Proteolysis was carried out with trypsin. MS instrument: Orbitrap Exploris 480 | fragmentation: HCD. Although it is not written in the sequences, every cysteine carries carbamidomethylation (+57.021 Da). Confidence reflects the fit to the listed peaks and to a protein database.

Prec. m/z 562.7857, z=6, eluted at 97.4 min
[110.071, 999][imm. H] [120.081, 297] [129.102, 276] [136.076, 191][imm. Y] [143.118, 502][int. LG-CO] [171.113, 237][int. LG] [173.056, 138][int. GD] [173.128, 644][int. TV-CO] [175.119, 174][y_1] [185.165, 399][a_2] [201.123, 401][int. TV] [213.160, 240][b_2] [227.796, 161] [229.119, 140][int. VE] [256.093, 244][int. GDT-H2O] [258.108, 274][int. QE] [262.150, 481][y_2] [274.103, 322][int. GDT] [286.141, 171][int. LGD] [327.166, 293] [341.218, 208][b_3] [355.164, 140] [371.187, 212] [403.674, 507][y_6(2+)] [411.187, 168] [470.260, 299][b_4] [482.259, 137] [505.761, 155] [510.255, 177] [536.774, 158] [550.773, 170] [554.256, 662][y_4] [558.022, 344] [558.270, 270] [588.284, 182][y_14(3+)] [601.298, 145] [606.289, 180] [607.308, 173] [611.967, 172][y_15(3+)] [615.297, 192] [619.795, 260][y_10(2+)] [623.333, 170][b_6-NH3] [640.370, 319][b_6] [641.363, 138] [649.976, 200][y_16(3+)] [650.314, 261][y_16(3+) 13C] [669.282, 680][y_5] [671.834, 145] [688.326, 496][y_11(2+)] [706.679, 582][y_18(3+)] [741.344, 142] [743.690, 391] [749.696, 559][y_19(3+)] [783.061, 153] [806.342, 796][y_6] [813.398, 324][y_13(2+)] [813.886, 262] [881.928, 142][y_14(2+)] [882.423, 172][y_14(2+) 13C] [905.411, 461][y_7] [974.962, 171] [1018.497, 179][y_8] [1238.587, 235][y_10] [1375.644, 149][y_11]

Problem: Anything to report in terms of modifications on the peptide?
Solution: Modifications to report: none.

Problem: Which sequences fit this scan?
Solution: VLQELGLGDTVEGLNAHHIHGYIVHDYESR
P(correct): 99%

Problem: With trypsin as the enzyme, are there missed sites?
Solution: No site was missed.

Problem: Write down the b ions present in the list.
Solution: b2, b3, b4 and b6.

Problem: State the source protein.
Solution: Squalene monooxygenase (Sqle, P52019), residues 172 to 201.